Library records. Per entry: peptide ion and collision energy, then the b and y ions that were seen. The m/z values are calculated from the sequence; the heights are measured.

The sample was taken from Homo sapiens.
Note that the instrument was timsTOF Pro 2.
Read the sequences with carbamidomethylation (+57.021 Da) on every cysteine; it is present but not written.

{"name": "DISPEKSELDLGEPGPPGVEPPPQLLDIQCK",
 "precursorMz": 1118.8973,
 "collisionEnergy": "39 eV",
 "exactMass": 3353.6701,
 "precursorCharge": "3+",
 "peak_list": [[500.25, 67.3, "b9++"], [548.29, 66.8, "y4"], [606.33, 84.7, "y10++"], [654.85, 100.0, "y11++"], [719.37, 73.3, "y12++"], [776.40, 40.6, "y6"], [886.42, 24.3, "b8"], [889.48, 54.0, "y7"], [894.47, 46.5, "y16++"], [959.48, 84.2, "b19++"], [971.51, 53.5, "y18++"], [999.50, 18.8, "b9"], [1024.00, 76.2, "b20++"], [1114.53, 72.8, "b10"], [1308.70, 88.1, "y11"], [1413.67, 45.6, "b13"]]}

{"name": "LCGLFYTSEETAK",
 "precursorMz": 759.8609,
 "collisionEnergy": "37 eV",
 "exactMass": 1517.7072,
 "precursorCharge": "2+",
 "peak_list": [[319.20, 71.6, "y3"], [331.14, 68.2, "b3"], [444.23, 41.5, "b4"], [577.28, 43.7, "y5"], [591.30, 52.1, "b5"], [664.31, 50.0, "y6"], [754.36, 45.3, "b6"], [765.36, 100.0, "y7"], [855.41, 75.8, "b7"], [928.43, 75.0, "y8"], [1075.49, 40.7, "y9"], [1245.60, 8.9, "y11"]]}

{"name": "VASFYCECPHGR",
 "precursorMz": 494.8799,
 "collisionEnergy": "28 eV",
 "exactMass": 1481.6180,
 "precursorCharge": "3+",
 "peak_list": [[232.14, 44.4, "y2"], [458.18, 50.0, "y7++"], [466.25, 100.0, "y4"], [539.71, 64.9, "y8++"], [568.28, 48.9, "b5"], [613.25, 48.6, "y9++"], [626.28, 48.9, "y5"], [656.76, 52.8, "y10++"], [692.28, 57.9, "y11++"], [728.31, 10.7, "b6"], [755.33, 58.7, "y6"], [915.36, 40.5, "y7"], [1078.42, 32.6, "y8"]]}

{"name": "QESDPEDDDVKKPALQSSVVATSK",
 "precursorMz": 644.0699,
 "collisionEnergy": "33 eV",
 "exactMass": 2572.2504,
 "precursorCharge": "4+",
 "peak_list": [[335.19, 68.4, "y3"], [406.23, 43.5, "y4"], [460.17, 69.2, "b4"], [505.30, 55.7, "y5"], [594.34, 59.1, "y12++"], [604.37, 32.1, "y6"], [686.26, 50.6, "b6"], [691.40, 29.5, "y7"], [771.96, 45.6, "y15++"], [778.43, 100.0, "y8"], [829.48, 54.0, "y16++"], [906.49, 27.9, "y9"], [944.50, 69.6, "y18++"], [1019.57, 32.1, "y10"], [1031.34, 49.4, "b9"], [1034.99, 75.1, "b19++"], [1057.55, 59.1, "y20++"], [1187.66, 41.4, "y12"]]}

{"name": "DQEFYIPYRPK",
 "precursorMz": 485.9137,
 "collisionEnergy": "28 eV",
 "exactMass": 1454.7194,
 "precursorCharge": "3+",
 "peak_list": [[373.14, 25.0, "b3"], [520.20, 42.0, "b4"], [563.33, 18.2, "y4"], [660.38, 100.0, "y5"], [683.27, 45.3, "b5"], [773.47, 18.0, "y6"], [936.53, 26.6, "y7"]]}

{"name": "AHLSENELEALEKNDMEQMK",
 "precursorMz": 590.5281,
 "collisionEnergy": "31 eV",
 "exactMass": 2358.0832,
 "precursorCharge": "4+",
 "peak_list": [[209.10, 41.1, "b2"], [322.19, 49.0, "b3"], [391.18, 18.9, "b7++"], [409.22, 92.4, "b4"], [447.72, 75.5, "b8++"], [512.23, 89.1, "y8++"], [535.25, 39.6, "y4"], [538.26, 28.3, "b5"], [576.75, 52.4, "y9++"], [633.30, 68.7, "y10++"], [652.30, 74.7, "b6"], [666.29, 8.7, "y5"], [668.82, 100.0, "y11++"], [668.82, 42.3, "b12++"], [733.34, 57.4, "y12++"], [781.32, 58.5, "y6"], [781.35, 58.1, "b7"], [789.88, 90.2, "y13++"], [894.43, 30.6, "b8"], [895.36, 28.3, "y7"], [1023.46, 35.5, "y8"], [1023.47, 54.0, "b9"], [1094.51, 26.0, "b10"], [1152.50, 49.0, "y9"], [1336.62, 15.5, "y11"]]}

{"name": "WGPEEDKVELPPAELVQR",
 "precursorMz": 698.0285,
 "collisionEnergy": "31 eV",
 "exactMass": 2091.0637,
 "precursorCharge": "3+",
 "peak_list": [[402.25, 17.9, "y3"], [406.73, 19.3, "y7++"], [455.26, 100.0, "y8++"], [470.20, 6.1, "b4"], [471.22, 11.7, "b8++"], [511.80, 19.6, "y9++"], [515.33, 9.8, "y4"], [535.74, 37.1, "b9++"], [592.29, 33.8, "b10++"], [599.25, 9.4, "b5"], [640.81, 34.5, "b11++"], [644.37, 17.7, "y5"], [689.34, 14.7, "b12++"], [714.27, 8.2, "b6"], [715.41, 22.3, "y6"], [724.86, 12.5, "b13++"], [747.42, 9.8, "y13++"], [811.94, 30.8, "y14++"], [812.46, 26.2, "y7"], [842.37, 10.4, "b7"], [909.52, 25.9, "y8"], [924.99, 12.6, "y16++"], [941.44, 1.1, "b8"], [953.50, 9.2, "y17++"], [1022.60, 9.8, "y9"], [1070.48, 4.2, "b9"], [1151.64, 6.5, "y10"], [1183.56, 5.6, "b10"]]}

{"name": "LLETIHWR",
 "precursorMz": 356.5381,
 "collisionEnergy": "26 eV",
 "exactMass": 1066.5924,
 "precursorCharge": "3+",
 "peak_list": [[227.18, 44.9, "b2"], [306.17, 63.8, "y4++"], [361.20, 65.4, "y2"], [477.76, 51.0, "y7++"], [498.26, 33.0, "y3"], [611.34, 65.4, "y4"], [712.39, 100.0, "y5"], [841.43, 42.0, "y6"]]}

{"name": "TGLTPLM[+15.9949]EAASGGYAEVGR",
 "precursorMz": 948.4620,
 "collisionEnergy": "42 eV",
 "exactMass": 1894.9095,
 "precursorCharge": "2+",
 "peak_list": [[373.21, 54.7, "b4"], [470.26, 100.0, "b5"], [583.34, 26.8, "b6"], [730.38, 79.9, "b7"], [808.39, 52.0, "y8"], [895.43, 38.0, "y9"], [930.46, 63.1, "b9"], [966.46, 32.4, "y10"], [1037.50, 63.1, "y11"], [1088.53, 27.4, "b11"]]}

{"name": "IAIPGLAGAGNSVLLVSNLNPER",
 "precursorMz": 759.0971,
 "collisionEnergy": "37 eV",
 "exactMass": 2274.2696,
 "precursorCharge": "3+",
 "peak_list": [[401.21, 34.1, "y3"], [452.29, 53.8, "b5"], [464.75, 61.4, "y8++"], [515.26, 93.7, "y4"], [565.37, 40.4, "b6"], [628.34, 32.3, "y5"], [636.41, 30.5, "b7"], [693.43, 31.8, "b8"], [742.38, 55.2, "y6"], [764.47, 4.5, "b9"], [829.42, 93.7, "y7"], [928.48, 100.0, "y8"], [989.54, 40.8, "y20++"], [1022.56, 53.4, "b12"], [1041.57, 39.0, "y9"], [1121.63, 60.5, "b13"], [1154.65, 24.2, "y10"], [1234.72, 21.1, "b14"]]}

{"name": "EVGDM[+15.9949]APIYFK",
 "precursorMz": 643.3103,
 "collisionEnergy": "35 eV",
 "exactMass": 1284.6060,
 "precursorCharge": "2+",
 "peak_list": [[229.12, 45.8, "b2"], [294.18, 62.4, "y2"], [457.24, 83.3, "y3"], [548.20, 41.8, "b5"], [570.33, 28.7, "y4"], [619.24, 36.9, "b6"], [667.38, 100.0, "y5"], [738.42, 95.4, "y6"], [829.38, 31.6, "b8"], [885.45, 39.4, "y7"], [1000.48, 29.4, "y8"], [1057.50, 50.0, "y9"]]}

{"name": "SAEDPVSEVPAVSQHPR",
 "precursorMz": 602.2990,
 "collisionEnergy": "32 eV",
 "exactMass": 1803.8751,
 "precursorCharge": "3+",
 "peak_list": [[288.12, 29.7, "b3"], [362.20, 24.7, "y6++"], [403.15, 47.2, "b4"], [409.23, 25.3, "y3"], [446.24, 30.5, "y8++"], [495.78, 31.2, "y9++"], [500.20, 20.0, "b5"], [537.29, 9.7, "y4"], [599.27, 23.6, "b6"], [603.81, 28.6, "y11++"], [624.32, 13.5, "y5"], [653.35, 16.4, "y12++"], [701.88, 23.4, "y13++"], [723.39, 31.2, "y6"], [759.39, 50.7, "y14++"], [794.43, 42.4, "y7"], [815.34, 21.0, "b8"], [891.48, 100.0, "y8"], [914.41, 20.0, "b9"], [990.55, 39.6, "y9"], [1119.59, 8.3, "y10"], [1206.62, 21.6, "y11"]]}

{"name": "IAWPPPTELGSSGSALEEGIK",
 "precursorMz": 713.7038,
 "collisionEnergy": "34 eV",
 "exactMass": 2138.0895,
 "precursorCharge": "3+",
 "peak_list": [[688.39, 61.4, "y6"], [759.42, 24.0, "y7"], [787.90, 100.0, "y16++"], [846.46, 24.0, "y8"], [884.95, 84.8, "y18++"], [892.46, 67.1, "b8"], [903.48, 36.1, "y9"], [1134.56, 56.3, "y12"]]}

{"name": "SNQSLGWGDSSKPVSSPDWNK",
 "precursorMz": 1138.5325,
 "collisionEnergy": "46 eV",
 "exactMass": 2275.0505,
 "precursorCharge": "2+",
 "peak_list": [[447.24, 93.6, "y3"], [587.28, 45.8, "b6"], [945.41, 16.8, "b9"], [1029.50, 83.2, "y9"], [1157.59, 100.0, "y10"], [1503.71, 38.1, "y14"]]}